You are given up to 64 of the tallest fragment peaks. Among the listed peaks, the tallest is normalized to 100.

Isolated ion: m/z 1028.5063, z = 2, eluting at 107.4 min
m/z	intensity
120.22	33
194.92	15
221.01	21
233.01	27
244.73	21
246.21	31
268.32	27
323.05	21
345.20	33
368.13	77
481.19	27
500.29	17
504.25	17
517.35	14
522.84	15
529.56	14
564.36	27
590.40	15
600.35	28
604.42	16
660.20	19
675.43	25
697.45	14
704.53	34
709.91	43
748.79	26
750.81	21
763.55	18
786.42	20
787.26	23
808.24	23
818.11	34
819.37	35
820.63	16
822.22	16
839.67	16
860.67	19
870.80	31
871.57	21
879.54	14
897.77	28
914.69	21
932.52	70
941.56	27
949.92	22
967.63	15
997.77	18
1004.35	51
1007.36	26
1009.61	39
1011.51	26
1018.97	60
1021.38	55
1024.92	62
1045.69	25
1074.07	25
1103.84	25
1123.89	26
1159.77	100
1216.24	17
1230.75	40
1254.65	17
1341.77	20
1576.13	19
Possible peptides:
#1 YGFLTDEAGGILDDLMVAR	confident
Mods: none | Elemental formula: C91H142N22O30S | Monoisotopic mass: 2054.9983 Da | Precursor mass error: -0.1 ppm | Matched intensity: 36% | Bonds covered: 12 of 18 | Protein: aminomethyltransferase (gcvT, A0A2N9AXB7) | Measured neutral mass: 2054.998 Da
Fragment ions:
  246.21 y2
  345.20 y3
  704.53 y6
  819.37 y7
  932.52 y8
  1045.69 y9
  1159.77 y11
  1230.75 y12
  221.01 b2
  368.13 b3
  481.19 b4
  697.45 b6
  1011.51 b10
  1341.77 y13-H2O
  564.36 b5-H2O
  808.24 b7-H2O
  879.54 b8-H2O
  120.22 imm. F

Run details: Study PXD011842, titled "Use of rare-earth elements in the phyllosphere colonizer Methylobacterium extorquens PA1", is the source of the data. The sample was prepared from Methylorubrum extorquens PA1. The study examines how rare-earth elements such as La3+ regulate methanol dehydrogenases and other proteins in the phyllosphere bacterium Methylobacterium extorquens PA1. Proteomes of bacteria recovered from Arabidopsis thaliana leaves (in planta) were compared with those of bacteria grown on plates, and La3+-regulated proteins were identified in defined media. Proteins were cut into peptides with trypsin. MS instrument: Orbitrap Fusion | fragmentation: HCD. The fragment scans are low resolution (about ±0.5 m/z).